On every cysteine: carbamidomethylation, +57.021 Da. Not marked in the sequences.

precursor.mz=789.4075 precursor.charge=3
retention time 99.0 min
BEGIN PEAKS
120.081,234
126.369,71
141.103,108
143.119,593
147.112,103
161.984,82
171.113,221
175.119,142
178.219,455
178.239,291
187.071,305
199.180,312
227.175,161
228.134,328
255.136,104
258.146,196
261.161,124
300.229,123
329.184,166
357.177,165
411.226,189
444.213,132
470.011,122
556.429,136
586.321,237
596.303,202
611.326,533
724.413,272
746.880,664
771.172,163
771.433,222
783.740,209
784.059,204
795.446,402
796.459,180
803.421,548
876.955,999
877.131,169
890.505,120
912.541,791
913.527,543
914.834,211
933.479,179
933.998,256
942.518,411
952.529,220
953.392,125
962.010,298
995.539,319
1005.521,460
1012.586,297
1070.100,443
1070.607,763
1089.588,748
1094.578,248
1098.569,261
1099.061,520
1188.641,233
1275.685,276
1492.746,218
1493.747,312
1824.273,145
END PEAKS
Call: GLGESGIFLGCSVFFAIHDAIR
Chance of being right: 99%
Chemical formula: C108H164N28O30S
Mass error: +5.0 ppm
Share of listed intensity explained: 55%
Bond coverage: 16 of 21
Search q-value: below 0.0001
Neutral mass: 2365.201 Da
Residues the ladder does not order: G1-L2, G10-C11, H18-I21
What each peak is:
BEGIN PEAKS
120.081,234 "imm(F)"
126.369,71 "none"
141.103,108 "none"
143.119,593 "a2"
147.112,103 "none"
161.984,82 "none"
171.113,221 "b2"
175.119,142 "y1"
178.219,455 "none"
178.239,291 "none"
187.071,305 "internal-GE"
199.180,312 "none"
227.175,161 "none"
228.134,328 "b3"
255.136,104 "none"
258.146,196 "internal-SGI"
261.161,124 "internal-IF"
300.229,123 "none"
329.184,166 "a4"
357.177,165 "b4"
411.226,189 "none"
444.213,132 "b5"
470.011,122 "none"
556.429,136 "none"
586.321,237 "y10-17^2"
596.303,202 "b7-18"
611.326,533 "y5"
724.413,272 "y6"
746.880,664 "y13^2"
771.172,163 "none"
771.433,222 "none"
783.740,209 "parent-17^3"
784.059,204 "none"
795.446,402 "y7"
796.459,180 "none"
803.421,548 "y14^2"
876.955,999 "y15^2"
877.131,169 "none"
890.505,120 "none"
912.541,791 "none"
913.527,543 "none"
914.834,211 "none"
933.479,179 "y16^2"
933.998,256 "none"
942.518,411 "y8"
952.529,220 "none"
953.392,125 "none"
962.010,298 "y17^2"
995.539,319 "none"
1005.521,460 "y18^2"
1012.586,297 "none"
1070.100,443 "none"
1070.607,763 "none"
1089.588,748 "y9"
1094.578,248 "none"
1098.569,261 "y20^2"
1099.061,520 "none"
1188.641,233 "y10"
1275.685,276 "y11"
1492.746,218 "y13"
1493.747,312 "y13 isotope"
1824.273,145 "none"
END PEAKS

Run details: The proteins underwent trypsin digestion. Acquisition details: instrument Orbitrap Fusion Lumos, fragmentation HCD.